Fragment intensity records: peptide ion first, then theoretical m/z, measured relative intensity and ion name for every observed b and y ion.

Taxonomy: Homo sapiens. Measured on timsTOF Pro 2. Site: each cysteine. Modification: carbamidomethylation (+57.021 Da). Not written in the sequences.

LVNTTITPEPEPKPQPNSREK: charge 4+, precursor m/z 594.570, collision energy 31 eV
- 327.203;37.1 "b3+"
- 590.825;66.0 "y10++"
- 642.382;33.3 "b6+"
- 655.347;39.6 "y11++"
- 703.873;100.0 "y12++"
- 743.430;25.1 "b7+"
- 816.921;53.5 "y14++"
- 858.443;58.5 "y7+"
- 923.987;57.2 "y16++"
- 955.496;35.2 "y8+"
- 1180.643;27.7 "y10+"

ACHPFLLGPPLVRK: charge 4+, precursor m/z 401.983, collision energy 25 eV
- 369.134;85.9 "b3+"
- 383.750;96.9 "y7++"
- 402.282;51.6 "y3+"
- 515.366;44.5 "y4+"
- 602.321;64.1 "b11++"
- 612.419;100.0 "y5+"
- 613.255;46.9 "b5+"
- 709.472;41.4 "y6+"
- 726.339;20.3 "b6+"
- 766.493;46.9 "y7+"
- 896.445;34.4 "b8+"

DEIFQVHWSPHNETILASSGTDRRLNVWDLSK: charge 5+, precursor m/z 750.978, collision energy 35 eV
- 245.077;71.7 "b2+"
- 347.229;35.5 "y3+"
- 358.161;78.3 "b3+"
- 505.229;100.0 "b4+"
- 620.293;55.8 "b10++"
- 688.823;55.1 "b11++"
- 732.356;52.9 "b6+"
- 751.907;98.5 "y12++"
- 780.418;22.5 "y13++"
- 810.365;81.9 "b13++"
- 823.934;70.3 "y14++"
- 860.889;76.8 "b14++"
- 861.446;84.1 "y7+"
- 867.450;25.4 "y15++"
- 869.415;22.5 "b7+"
- 902.969;42.0 "y16++"
- 959.511;74.7 "y17++"
- 974.531;17.4 "y8+"
- 1016.053;71.0 "y18++"
- 1055.495;45.7 "b8+"
- 1066.577;61.6 "y19++"
- 1131.098;41.3 "y20++"
- 1142.526;43.5 "b9+"
- 1188.119;24.6 "y21++"
- 1441.731;15.9 "y25++"

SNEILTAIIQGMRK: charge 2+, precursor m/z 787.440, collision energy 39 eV
- 202.082;20.3 "b2+"
- 303.214;21.8 "y2+"
- 331.125;100.0 "b3+"
- 444.209;35.4 "b4+"
- 491.276;19.5 "y4+"
- 557.293;23.8 "b5+"
- 619.334;13.7 "y5+"
- 658.341;25.3 "b6+"
- 729.378;21.0 "b7+"
- 732.419;31.6 "y6+"
- 842.462;23.0 "b8+"
- 845.503;16.2 "y7+"
- 916.540;30.9 "y8+"
- 955.546;8.1 "b9+"
- 1017.587;41.0 "y9+"
- 1130.671;20.3 "y10+"
- 1140.626;17.0 "b11+"
- 1243.755;15.7 "y11+"
- 1372.798;10.9 "y12+"

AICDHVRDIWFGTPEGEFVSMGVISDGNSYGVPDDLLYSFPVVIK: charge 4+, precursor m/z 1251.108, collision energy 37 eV
- 476.779;37.4 "y8++"
- 555.386;100.0 "y5+"
- 702.455;28.7 "y6+"
- 753.416;63.1 "y13++"
- 789.487;25.6 "y7+"
- 831.461;40.5 "y15++"
- 912.993;71.8 "y16++"
- 952.550;55.9 "y8+"
- 1065.634;21.0 "y9+"
- 1159.039;38.5 "b20++"
- 1359.146;65.6 "b24++"
- 1408.772;10.8 "y12+"
- 1505.825;26.7 "y13+"

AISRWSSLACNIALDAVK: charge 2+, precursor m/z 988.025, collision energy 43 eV
- 246.181;67.7 "y2+"
- 317.218;100.0 "y3+"
- 428.262;91.1 "b4+"
- 432.245;99.2 "y4+"
- 545.329;54.8 "y5+"
- 614.341;67.7 "b5+"
- 616.366;87.1 "y6+"
- 729.451;7.3 "y7+"
- 901.489;75.8 "b8+"
- 972.526;61.3 "b9+"
- 1003.524;44.4 "y9+"
- 1132.557;73.4 "b10+"
- 1246.600;48.4 "b11+"
- 1359.684;41.9 "b12+"
- 1543.805;29.0 "b14+"
- 1658.832;60.5 "b15+"

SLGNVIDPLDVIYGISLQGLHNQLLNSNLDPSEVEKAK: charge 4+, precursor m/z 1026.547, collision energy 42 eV
- 372.188;85.1 "b4+"
- 444.245;100.0 "y8++"
- 471.256;95.0 "b5+"
- 584.340;43.5 "b6+"
- 699.367;71.4 "b7+"
- 772.402;43.5 "y14++"
- 790.430;31.1 "y7+"
- 796.420;38.5 "b8+"
- 887.483;35.4 "y8+"
- 909.504;60.9 "b9+"
- 1018.524;98.1 "y18++"
- 1229.637;91.9 "y11+"
- 1236.683;39.7 "b12+"
- 1267.664;75.1 "y23++"
- 1352.717;50.3 "y25++"
- 1434.249;36.0 "y26++"
- 1490.791;48.4 "y27++"

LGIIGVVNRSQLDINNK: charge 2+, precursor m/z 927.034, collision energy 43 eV
- 284.197;78.9 "b3+"
- 375.199;82.9 "y3+"
- 488.283;58.5 "y4+"
- 553.371;83.7 "b6+"
- 603.310;100.0 "y5+"
- 652.439;65.9 "b7+"
- 931.484;61.0 "y8+"
- 1137.674;86.2 "b11+"
- 1300.697;46.3 "y11+"
- 1365.785;55.3 "b13+"
- 1478.869;19.5 "b14+"

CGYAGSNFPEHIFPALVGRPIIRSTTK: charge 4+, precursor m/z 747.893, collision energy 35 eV
- 218.059;40.3 "b2+"
- 381.123;100.0 "b3+"
- 452.160;72.0 "b4+"
- 509.181;27.6 "b5+"
- 564.846;40.6 "y10++"
- 610.743;55.6 "b11++"
- 614.380;36.9 "y11++"
- 667.285;31.1 "b12++"
- 670.922;38.2 "y12++"
- 710.256;35.5 "b7+"
- 740.819;25.2 "b13++"
- 754.967;87.7 "y14++"
- 824.864;50.8 "b15++"
- 828.501;30.0 "y15++"
- 857.325;36.9 "b8+"
- 885.043;33.1 "y16++"
- 915.562;21.2 "y8+"
- 953.573;31.1 "y17++"
- 1018.094;11.6 "y18++"
- 1066.621;37.2 "y19++"
- 1083.420;25.9 "b10+"
- 1128.685;19.5 "y10+"